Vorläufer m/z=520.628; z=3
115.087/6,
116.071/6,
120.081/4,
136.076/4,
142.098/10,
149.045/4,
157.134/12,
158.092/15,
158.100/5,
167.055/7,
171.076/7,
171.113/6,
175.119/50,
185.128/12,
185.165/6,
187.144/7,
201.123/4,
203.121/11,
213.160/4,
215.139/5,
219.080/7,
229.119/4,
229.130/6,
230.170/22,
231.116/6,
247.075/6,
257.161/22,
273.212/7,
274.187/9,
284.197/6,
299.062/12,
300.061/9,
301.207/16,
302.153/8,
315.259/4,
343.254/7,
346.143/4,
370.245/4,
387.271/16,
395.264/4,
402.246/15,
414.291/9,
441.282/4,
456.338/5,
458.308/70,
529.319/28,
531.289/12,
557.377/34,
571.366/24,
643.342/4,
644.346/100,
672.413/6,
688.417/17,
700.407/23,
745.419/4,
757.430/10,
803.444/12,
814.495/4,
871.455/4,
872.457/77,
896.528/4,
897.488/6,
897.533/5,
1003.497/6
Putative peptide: (+229.16)-ALDDLDMVAIVR (confidence 0.99)
Modified residues: a TMT 6/10/11-plex tag on the N-terminus
Elemental formula: C65[13C]4H119N16[15N]O21S
Calculated monoisotopic mass: 1558.8592 Da
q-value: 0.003
From protein: X-ray repair cross-complementing protein 5 (XRCC5, P13010)
Protein's organism: Homo sapiens
Precursor neutral mass: 1558.862 Da
Specificity: one end was not made by the enzyme
Order not shown by the fragments: none
Marked peaks:
115.087/6 [?],
116.071/6 [?],
120.081/4 [?],
136.076/4 [?],
142.098/10 [?],
149.045/4 [?],
157.134/12 [AI-28 internal],
158.092/15 [y1-17],
158.100/5 [?],
167.055/7 [?],
171.076/7 [?],
171.113/6 [VA internal],
175.119/50 [y1],
185.128/12 [AI internal],
185.165/6 [IV-28 internal],
187.144/7 [?],
201.123/4 [LD-28 internal],
203.121/11 [MV-28 internal],
213.160/4 [IV internal],
215.139/5 [?],
219.080/7 [DM-28 internal],
229.119/4 [LD internal],
229.130/6 [?],
230.170/22 [whole tag],
231.116/6 [MV internal],
247.075/6 [DM internal],
257.161/22 [y2-17],
273.212/7 [a1],
274.187/9 [y2],
284.197/6 [VAI internal],
299.062/12 [?],
300.061/9 [?],
301.207/16 [b1],
302.153/8 [MVA internal],
315.259/4 [?],
343.254/7 [?],
346.143/4 [DMV internal],
370.245/4 [y3-17],
387.271/16 [y3],
395.264/4 [?],
402.246/15 [?],
414.291/9 [b2],
441.282/4 [y4-17],
456.338/5 [?],
458.308/70 [y4],
529.319/28 [b3],
531.289/12 [?],
557.377/34 [y5],
571.366/24 [?],
643.342/4 [?],
644.346/100 [b4],
672.413/6 [?],
688.417/17 [y6],
700.407/23 [?],
745.419/4 [?],
757.430/10 [b5],
803.444/12 [y7],
814.495/4 [?],
871.455/4 [?],
872.457/77 [b6],
896.528/4 [?],
897.488/6 [?],
897.533/5 [?],
1003.497/6 [b7]

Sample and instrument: The specimen is from Homo sapiens. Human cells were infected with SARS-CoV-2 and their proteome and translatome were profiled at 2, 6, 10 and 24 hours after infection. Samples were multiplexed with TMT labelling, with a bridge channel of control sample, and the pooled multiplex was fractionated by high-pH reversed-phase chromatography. Protein digestion was performed with trypsin. Fragmentation was carried out by HCD, with Q Exactive HF as the instrument.